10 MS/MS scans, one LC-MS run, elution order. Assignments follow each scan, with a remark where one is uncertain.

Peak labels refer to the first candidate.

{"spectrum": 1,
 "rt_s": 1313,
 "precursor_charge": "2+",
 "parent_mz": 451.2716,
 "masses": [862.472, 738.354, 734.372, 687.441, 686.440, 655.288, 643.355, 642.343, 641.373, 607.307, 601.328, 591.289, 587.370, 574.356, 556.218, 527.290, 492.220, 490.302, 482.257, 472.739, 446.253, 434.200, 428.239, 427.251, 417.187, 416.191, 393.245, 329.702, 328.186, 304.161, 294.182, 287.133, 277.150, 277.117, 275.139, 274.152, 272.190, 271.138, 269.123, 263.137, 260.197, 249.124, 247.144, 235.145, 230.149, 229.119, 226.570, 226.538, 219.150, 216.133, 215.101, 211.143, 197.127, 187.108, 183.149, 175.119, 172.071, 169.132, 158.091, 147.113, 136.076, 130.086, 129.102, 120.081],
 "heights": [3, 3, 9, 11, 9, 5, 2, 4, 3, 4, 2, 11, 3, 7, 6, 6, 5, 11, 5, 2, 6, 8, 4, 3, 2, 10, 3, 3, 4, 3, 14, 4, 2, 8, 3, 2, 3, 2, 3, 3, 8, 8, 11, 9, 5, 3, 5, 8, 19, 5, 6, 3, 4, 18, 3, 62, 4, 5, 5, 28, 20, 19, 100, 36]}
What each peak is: 147.113 y1 +K; 260.197 y2 +I; 446.253 y4 +GE; 574.356 y5 +K; 687.441 y6 +I; 215.101 b2 +DV; 328.186 b3 +I; 642.343 b6 +KGE; 129.102 y1-H2O; 130.086 y1-NH3; 187.108 a2
Likeliest peptide: DVIKGEIK
Match probability: 0.75
Other contenders: none found
Neutral mass: 900.529 Da

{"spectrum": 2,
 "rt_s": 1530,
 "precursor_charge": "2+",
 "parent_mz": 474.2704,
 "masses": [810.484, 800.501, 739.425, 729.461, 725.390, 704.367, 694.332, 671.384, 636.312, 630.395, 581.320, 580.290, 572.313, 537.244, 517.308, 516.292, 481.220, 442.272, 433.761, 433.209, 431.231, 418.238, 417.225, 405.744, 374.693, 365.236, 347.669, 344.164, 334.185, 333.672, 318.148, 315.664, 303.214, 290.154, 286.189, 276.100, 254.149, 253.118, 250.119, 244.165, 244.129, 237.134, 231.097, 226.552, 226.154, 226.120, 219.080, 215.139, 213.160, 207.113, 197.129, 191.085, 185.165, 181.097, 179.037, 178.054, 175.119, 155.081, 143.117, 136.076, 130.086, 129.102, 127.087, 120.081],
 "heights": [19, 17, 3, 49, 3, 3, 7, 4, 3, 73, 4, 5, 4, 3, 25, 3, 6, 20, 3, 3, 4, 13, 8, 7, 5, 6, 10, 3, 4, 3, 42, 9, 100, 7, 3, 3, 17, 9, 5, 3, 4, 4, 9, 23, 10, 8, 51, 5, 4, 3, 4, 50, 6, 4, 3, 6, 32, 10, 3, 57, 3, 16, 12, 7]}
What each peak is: no assignments
Likeliest peptide: unidentified
Neutral mass: 946.526 Da

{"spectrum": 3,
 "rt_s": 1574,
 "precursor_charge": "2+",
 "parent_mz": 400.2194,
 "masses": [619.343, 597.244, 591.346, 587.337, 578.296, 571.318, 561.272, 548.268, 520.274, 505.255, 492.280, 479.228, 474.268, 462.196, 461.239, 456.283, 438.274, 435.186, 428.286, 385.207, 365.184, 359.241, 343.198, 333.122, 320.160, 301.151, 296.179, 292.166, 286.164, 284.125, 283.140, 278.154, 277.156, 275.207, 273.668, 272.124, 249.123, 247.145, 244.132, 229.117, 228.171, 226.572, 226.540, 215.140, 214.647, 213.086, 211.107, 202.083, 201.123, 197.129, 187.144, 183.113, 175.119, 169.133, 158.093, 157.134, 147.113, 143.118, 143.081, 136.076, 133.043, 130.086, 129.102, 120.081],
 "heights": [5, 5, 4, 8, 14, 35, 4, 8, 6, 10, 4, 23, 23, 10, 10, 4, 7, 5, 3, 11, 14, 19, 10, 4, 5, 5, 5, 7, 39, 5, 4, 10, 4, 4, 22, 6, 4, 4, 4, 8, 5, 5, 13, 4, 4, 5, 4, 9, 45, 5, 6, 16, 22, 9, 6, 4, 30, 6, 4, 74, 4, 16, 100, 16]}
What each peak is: 175.119 y1 +R; 359.241 y3 +AI; 474.268 y4 +D; 571.318 y5 +P; 286.164 y5 2+; 229.117 b2 +EV; 158.093 y1-NH3; 277.156 y5-H2O 2+; 211.107 b2-H2O; 201.123 a2; 284.125 internal PDA
Likeliest peptide: EVPDAIR
Match probability: 0.50
Other contenders: none found
Neutral mass: 798.424 Da
Apparently also in the isolation window: VKDIYVNSMK [z=3] - 147.113 y1; 228.171 b2; 278.154 y2; 343.198 b3; 365.184 y3; 456.283 b4; 479.228 y4; 578.296 y5; 619.343 b5

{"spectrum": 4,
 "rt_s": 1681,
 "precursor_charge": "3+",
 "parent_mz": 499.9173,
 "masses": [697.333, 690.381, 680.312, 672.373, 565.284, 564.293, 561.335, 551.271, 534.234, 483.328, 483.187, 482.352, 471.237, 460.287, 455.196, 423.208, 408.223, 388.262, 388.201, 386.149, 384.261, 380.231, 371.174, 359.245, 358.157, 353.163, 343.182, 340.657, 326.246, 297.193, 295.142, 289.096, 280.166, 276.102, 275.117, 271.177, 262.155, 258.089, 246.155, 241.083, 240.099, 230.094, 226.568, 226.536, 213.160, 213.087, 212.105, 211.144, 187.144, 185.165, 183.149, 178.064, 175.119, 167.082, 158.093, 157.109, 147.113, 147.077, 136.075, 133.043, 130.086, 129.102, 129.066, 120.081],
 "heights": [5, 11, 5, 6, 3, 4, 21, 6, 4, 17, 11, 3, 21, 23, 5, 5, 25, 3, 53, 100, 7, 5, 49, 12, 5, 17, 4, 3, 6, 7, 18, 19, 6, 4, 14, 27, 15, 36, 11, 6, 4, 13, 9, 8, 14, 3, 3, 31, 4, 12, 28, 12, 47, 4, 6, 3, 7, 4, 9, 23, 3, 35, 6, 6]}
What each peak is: no assignments
Likeliest peptide: no confident match
Neutral mass: 1496.730 Da

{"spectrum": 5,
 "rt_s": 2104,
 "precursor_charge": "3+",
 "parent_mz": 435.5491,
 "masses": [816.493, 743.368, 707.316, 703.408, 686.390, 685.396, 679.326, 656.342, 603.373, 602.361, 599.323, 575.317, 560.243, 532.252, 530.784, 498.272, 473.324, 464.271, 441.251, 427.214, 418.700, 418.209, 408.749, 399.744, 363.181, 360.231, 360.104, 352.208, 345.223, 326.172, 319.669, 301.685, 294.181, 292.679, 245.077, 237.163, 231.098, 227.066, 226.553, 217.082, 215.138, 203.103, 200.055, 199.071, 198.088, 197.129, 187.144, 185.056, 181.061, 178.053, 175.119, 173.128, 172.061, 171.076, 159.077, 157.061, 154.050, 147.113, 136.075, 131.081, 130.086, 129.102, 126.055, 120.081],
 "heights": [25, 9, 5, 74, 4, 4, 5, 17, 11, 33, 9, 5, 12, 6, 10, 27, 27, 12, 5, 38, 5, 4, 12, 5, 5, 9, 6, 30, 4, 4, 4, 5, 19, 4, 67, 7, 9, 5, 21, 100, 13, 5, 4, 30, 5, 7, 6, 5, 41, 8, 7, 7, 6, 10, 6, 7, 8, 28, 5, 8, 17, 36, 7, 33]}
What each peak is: no assignments
Likeliest peptide: no peptide assigned
Neutral mass: 1303.625 Da

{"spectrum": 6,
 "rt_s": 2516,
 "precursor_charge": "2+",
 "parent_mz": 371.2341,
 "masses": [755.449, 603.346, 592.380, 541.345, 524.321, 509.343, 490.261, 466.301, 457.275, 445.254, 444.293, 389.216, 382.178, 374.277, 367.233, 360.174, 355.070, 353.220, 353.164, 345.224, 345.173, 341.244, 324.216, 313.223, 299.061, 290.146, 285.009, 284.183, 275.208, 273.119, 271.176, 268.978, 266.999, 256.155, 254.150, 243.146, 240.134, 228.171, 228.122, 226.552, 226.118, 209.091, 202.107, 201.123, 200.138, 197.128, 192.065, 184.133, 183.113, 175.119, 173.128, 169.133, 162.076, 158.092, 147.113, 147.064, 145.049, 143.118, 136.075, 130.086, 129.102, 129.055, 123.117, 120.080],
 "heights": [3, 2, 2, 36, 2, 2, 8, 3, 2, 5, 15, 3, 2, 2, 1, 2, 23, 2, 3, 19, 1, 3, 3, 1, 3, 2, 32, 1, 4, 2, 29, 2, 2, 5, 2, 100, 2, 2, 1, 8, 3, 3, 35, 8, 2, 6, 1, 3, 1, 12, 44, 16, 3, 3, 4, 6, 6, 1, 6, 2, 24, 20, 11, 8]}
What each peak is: 175.119 y1 +R; 345.224 y3 +GL; 444.293 y4 +V; 541.345 y5 +P; 271.176 y5 2+; 201.123 b2 +SL; 158.092 y1-NH3; 524.321 y5-NH3; 183.113 b2-H2O; 173.128 a2; 254.150 internal PVG; 367.233 internal LPVG
Likeliest peptide: SLPVGLR
Match probability: 0.65
Other contenders: none found
Neutral mass: 740.454 Da

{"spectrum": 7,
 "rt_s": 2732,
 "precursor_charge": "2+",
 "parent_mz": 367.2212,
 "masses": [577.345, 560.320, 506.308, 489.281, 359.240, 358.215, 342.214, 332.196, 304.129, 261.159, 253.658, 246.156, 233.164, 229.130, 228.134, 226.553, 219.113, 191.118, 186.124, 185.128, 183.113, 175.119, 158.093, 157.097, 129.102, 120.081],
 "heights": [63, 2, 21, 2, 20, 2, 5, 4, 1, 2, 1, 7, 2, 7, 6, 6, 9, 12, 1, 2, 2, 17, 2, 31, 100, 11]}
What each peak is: 175.119 y1 +R; 246.156 y2 +A; 359.240 y3 +L; 506.308 y4 +F; 253.658 y4 2+; 577.345 y5 +A; 157.097 b2 +GV; 228.134 b3 +A; 158.093 y1-NH3; 229.130 y2-NH3; 342.214 y3-NH3; 489.281 y4-NH3; 560.320 y5-NH3; 129.102 a2; 358.215 p-H2O 2+; 185.128 internal LA; 191.118 internal AF-CO; 219.113 internal AF; 233.164 internal FL-CO; 261.159 internal FL; 332.196 internal AFL; 120.081 immonium F
Likeliest peptide: GVAFLAR
Match probability: 0.85
Other contenders: none found
Share of listed intensity explained: 97%
Bonds covered: 5 of 6
Protein match: 2-oxoacid:ferredoxin oxidoreductase, beta subunit (Ferpe_0350, H9UAE8)
Taxon: Fervidobacterium pennivorans
Neutral mass: 732.428 Da

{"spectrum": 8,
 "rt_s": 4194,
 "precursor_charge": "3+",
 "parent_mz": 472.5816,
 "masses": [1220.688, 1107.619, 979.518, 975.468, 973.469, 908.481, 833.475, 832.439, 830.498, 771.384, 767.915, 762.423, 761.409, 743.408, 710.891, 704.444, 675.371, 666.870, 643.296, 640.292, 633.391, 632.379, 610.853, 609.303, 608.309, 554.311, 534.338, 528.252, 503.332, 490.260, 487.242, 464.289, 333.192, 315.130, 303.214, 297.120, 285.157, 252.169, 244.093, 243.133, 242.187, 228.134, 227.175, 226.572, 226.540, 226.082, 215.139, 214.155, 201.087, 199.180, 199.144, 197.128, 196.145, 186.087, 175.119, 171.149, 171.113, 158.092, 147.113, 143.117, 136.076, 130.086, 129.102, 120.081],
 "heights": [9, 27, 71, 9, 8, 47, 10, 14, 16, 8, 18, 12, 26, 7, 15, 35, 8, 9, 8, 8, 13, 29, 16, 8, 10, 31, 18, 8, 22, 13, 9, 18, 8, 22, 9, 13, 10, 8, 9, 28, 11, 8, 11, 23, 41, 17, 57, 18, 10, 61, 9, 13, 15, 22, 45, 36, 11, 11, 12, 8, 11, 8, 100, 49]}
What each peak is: no assignments
Likeliest peptide: no confident match
Neutral mass: 1414.723 Da

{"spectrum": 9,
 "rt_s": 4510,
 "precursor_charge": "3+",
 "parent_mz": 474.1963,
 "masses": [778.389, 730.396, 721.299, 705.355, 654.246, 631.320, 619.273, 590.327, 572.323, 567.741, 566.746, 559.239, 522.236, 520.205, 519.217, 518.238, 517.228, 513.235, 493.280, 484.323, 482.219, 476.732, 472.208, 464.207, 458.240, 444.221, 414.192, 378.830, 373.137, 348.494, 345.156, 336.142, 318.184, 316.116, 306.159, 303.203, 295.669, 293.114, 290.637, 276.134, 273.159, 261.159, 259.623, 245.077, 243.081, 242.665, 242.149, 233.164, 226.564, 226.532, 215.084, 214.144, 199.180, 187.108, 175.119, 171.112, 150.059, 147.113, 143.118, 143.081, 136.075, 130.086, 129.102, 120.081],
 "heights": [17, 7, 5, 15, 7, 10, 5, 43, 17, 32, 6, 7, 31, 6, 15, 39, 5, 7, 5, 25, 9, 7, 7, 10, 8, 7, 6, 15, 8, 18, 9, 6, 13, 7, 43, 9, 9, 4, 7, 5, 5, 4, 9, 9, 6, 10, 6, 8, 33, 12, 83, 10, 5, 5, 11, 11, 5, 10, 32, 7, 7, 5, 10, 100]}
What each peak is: no assignments
Likeliest peptide: not identified
Neutral mass: 1419.567 Da

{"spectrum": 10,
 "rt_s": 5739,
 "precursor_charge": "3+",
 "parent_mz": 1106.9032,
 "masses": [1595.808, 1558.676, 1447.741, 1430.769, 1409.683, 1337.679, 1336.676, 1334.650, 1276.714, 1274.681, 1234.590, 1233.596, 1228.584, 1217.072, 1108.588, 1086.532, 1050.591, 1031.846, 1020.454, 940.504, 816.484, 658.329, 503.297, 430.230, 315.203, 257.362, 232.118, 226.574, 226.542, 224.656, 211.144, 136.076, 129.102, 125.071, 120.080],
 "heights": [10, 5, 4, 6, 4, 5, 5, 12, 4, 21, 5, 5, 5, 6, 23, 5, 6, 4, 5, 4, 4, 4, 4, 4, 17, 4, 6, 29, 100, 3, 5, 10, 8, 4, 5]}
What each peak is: 315.203 y3 +PAK; 430.230 y4 +D; 1086.532 y9; 1233.596 y10 +F; 1334.650 y11 +T; 1447.741 y12 +I; 1595.808 y28 2+; 503.297 b4; 1050.591 b9; 129.102 y1-H2O; 1108.588 b20-NH3 2+; 120.080 immonium F; 136.076 immonium Y; 1234.590 y10 iso1
Likeliest peptide: KFNITVLAYGPAYGTQFITFNWNNKDPAK
Match probability: 0.90
Other contenders: none found
Share of listed intensity explained: 34%
Bonds covered: 9 of 28
Protein match: ABC-type dipeptide transport system, periplasmic component (Ferpe_1837, H9UEE5)
Taxon: Fervidobacterium pennivorans
Neutral mass: 3317.688 Da

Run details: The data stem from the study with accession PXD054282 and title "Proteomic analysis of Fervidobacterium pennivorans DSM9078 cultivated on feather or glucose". The sample is from Fervidobacterium pennivorans DSM 9078. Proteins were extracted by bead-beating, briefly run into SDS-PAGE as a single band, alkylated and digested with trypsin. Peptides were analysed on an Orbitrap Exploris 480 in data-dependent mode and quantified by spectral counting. Conditions of this sample: strain: DSM 9078; genome: CP003260. The protease used was trypsin. The instrument used was Orbitrap Exploris 480.